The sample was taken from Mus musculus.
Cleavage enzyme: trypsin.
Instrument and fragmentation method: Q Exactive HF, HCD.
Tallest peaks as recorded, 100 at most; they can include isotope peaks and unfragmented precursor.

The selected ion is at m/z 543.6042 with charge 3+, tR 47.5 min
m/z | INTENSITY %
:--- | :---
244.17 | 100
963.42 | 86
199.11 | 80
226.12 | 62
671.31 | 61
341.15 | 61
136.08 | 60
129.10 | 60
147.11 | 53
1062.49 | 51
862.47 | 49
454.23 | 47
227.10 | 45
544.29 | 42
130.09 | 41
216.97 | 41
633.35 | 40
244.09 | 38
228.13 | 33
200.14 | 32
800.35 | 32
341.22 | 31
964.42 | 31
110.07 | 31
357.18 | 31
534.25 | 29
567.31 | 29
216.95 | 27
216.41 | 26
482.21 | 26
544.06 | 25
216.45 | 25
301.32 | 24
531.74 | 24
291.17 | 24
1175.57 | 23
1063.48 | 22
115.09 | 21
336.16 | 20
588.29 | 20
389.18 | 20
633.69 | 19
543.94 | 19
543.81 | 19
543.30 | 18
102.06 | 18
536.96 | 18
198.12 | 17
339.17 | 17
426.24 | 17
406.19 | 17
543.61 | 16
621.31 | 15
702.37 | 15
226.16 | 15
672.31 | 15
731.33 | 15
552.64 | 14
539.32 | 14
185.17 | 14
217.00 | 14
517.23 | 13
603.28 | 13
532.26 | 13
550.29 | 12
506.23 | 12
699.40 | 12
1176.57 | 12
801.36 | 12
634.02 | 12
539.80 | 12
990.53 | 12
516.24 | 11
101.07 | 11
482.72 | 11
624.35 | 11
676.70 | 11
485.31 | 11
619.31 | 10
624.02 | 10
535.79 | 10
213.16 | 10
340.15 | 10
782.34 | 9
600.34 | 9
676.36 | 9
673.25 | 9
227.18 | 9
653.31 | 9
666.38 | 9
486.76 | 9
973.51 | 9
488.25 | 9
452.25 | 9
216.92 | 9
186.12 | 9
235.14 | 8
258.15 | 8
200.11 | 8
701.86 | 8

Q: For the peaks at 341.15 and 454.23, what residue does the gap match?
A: Difference 113.08, in line with leucine or isoleucine (L/I) (residue mass 113.08).

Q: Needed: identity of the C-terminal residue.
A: K, that is, lysine.

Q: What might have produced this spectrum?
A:
* PENLLVYEHQDGSK (99%)

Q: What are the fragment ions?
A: 963.42 (y_8) | 199.11 (a_2) | 671.31 (y_6) | 341.15 (b_3) | 136.08 (imm. Y) | 129.10 (y_1-H2O) | 147.11 (y_1) | 1062.49 (y_9) | 454.23 (b_4) | 227.10 (b_2) | 130.09 (y_1-NH3) | 244.09 (int(EN)) | 228.13 (int(NL)) | 200.14 (int(NL-CO)) | 800.35 (y_7) | 341.22 (int(NLL)) | 964.42 (y_8 iso1) | 110.07 (imm. H) | 357.18 (int(ENL)) | 534.25 (y_5) | 567.31 (b_5) | 482.21 (y_8^2) | 531.74 (y_9^2) | 291.17 (y_3) | 1175.57 (y_10) | 336.16 (y_6^2) | 588.29 (y_10^2) | 102.06 (imm. E) | 339.17 (int(ENL-H2O)) | 426.24 (a_4) | 406.19 (y_4) | 672.31 (y_6 iso1) | 539.32 (a_5) | 185.17 (int(LV-CO)) | 517.23 (y_5-NH3) | 550.29 (b_5-NH3) | 1176.57 (y_10 iso1) | 801.36 (y_7 iso1) | 516.24 (y_5-H2O) | 101.07 (imm. Q) | 482.72 (y_8^2 iso1) | 213.16 (int(LV)) | 782.34 (y_7-H2O) | 227.18 (int(LL)) | 666.38 (b_6) | 200.11 (a_2 iso1) | 701.86 (y_12^2)

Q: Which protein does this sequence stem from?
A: Serine/threonine-protein kinase DCLK1 (Dclk1, Q9JLM8), residues 530 to 543.

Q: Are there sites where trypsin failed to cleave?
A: There are none.

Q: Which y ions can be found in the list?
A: y1, y3, y4, y5, y6, y7, y8, y9, y10 and y12.